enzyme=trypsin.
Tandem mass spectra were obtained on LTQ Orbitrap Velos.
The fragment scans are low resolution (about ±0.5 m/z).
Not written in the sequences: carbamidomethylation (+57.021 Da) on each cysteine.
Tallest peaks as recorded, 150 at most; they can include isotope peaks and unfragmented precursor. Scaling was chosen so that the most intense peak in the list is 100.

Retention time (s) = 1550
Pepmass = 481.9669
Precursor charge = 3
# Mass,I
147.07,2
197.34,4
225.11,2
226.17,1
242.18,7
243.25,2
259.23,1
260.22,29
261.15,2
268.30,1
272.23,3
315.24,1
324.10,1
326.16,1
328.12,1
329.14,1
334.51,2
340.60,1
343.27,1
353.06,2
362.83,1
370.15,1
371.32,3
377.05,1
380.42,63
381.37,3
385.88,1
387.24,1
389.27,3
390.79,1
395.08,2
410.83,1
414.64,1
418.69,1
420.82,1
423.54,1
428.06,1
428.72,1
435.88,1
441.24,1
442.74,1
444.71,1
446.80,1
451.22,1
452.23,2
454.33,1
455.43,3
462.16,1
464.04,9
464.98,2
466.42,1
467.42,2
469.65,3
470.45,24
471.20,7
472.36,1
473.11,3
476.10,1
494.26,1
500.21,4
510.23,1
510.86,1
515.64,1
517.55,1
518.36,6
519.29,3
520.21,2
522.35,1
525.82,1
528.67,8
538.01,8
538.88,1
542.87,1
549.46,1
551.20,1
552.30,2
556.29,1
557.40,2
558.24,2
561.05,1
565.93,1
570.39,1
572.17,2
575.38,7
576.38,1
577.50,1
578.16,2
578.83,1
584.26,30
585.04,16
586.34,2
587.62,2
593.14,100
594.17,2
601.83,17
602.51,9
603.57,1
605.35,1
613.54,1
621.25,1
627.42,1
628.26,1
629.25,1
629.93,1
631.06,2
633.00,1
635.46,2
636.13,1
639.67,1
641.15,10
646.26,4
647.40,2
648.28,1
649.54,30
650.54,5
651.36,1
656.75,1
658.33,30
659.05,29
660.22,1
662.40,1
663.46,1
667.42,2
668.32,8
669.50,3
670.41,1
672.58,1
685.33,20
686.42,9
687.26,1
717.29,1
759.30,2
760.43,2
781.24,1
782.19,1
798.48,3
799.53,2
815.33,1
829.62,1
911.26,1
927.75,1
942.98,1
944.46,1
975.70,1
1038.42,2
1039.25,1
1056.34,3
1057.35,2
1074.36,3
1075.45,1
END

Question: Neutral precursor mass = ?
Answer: From (m/z − 1.00728) × 3 we get 1442.879 Da.

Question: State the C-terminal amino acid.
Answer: Lysine [K].

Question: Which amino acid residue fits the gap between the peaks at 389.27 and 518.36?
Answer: The two peaks differ by 129.09; this matches glutamate (E), residue mass 129.04.

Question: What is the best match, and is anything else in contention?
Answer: KLKVSELKEELK [99%]

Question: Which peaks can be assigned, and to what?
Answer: y1 at 147.07 | y2 at 260.22 | y6(2+) at 380.42 | y3 at 389.27 | b8(2+) at 464.04 | y4-H2O at 500.21 | y4 at 518.36 | y9(2+) at 538.01 | b10-H2O(2+) or b10-NH3(2+) at 584.26 | b10(2+) at 593.14 | y10(2+) at 601.83 | y5 at 646.26 | y5+i at 647.40 | b11(2+) or y11-H2O(2+) at 649.54 | y11(2+) at 658.33 | b6-H2O at 667.42 | b6 at 685.33 | b6+i at 686.42 | b7 at 798.48

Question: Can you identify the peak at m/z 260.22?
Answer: m/z 260.22 is identified as y2, representing the last 2 residues (LK), charge 1+.